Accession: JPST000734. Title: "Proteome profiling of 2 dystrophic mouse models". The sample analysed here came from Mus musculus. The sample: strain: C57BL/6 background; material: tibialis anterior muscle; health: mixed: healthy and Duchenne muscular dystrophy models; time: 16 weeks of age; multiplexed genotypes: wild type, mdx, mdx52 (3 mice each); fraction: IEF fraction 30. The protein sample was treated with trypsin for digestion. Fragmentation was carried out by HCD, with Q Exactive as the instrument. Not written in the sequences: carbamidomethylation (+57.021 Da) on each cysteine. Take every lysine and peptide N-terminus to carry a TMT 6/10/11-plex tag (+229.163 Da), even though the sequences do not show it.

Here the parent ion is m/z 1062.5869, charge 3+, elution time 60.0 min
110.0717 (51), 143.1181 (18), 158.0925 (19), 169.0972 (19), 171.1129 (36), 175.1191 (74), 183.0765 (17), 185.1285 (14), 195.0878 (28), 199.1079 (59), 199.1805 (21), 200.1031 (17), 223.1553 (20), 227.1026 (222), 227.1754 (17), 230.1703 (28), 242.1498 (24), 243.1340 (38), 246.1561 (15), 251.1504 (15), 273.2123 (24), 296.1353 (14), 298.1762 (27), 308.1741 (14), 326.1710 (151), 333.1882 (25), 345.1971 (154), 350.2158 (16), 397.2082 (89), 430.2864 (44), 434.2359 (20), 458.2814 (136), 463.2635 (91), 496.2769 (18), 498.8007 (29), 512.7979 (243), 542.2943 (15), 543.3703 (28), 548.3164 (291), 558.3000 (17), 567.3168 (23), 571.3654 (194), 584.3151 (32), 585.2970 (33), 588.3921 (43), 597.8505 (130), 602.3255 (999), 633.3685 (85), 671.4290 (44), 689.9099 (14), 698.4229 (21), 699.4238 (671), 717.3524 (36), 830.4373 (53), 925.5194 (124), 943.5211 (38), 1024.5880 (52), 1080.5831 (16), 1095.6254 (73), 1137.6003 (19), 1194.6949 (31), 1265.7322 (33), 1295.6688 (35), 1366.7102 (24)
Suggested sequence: DLLQPEVAVALLEAQAGTGHIIDPATSAR 99%
Monoisotopic mass: 3184.7295 Da
Mass error: +2.9 ppm
Explained intensity: 81%
Cleavages seen: 21 of 28
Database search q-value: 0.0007
Source protein: Plectin (Plec, Q9QXS1)
Position in protein: 3191-3219
Species: Mus musculus
Measured neutral mass: 3184.739 Da
Peak labels:
m/z 175.1191: y1 +R
m/z 246.1561: y2 +A
m/z 333.1882: y3 +S
m/z 434.2359: y4 +T
m/z 602.3255: y6 +PA
m/z 717.3524: y7 +D
m/z 830.4373: y8 +I
m/z 943.5211: y9 +I
m/z 1080.5831: y10 +H
m/z 1137.6003: y11 +G
m/z 1295.6688: y13 +GT
m/z 1366.7102: y14 +A
m/z 345.1971: b1 +D
m/z 458.2814: b2 +L
m/z 571.3654: b3 +L
m/z 699.4238: b4 +Q
m/z 925.5194: b6 +PE
m/z 1024.5880: b7 +V
m/z 1095.6254: b8 +A
m/z 1194.6949: b9 +V
m/z 1265.7322: b10 +A
m/z 158.0925: y1-NH3
m/z 584.3151: y6-H2O
m/z 585.2970: y6-NH3
m/z 463.2635: y9-H2O++
m/z 430.2864: a2
m/z 543.3703: a3
m/z 671.4290: a4
m/z 143.1181: int VA-CO
m/z 169.0972: int PA
m/z 171.1129: int VA
m/z 185.1285: int AL
m/z 195.0878: int GH
m/z 199.1079: int PE-CO
m/z 199.1805: int LL-CO
m/z 200.1031: int AQ
m/z 223.1553: int HI-CO
m/z 227.1026: int PE
m/z 227.1754: int LL
m/z 242.1498: int LQ
m/z 243.1340: int LE
m/z 251.1504: int HI
m/z 296.1353: int TGH
m/z 308.1741: int GHI
m/z 326.1710: int PEV
m/z 397.2082: int PEVA
m/z 496.2769: int PEVAV
m/z 567.3168: int PEVAVA
m/z 110.0717: imm H
m/z 230.1703: cleaved tag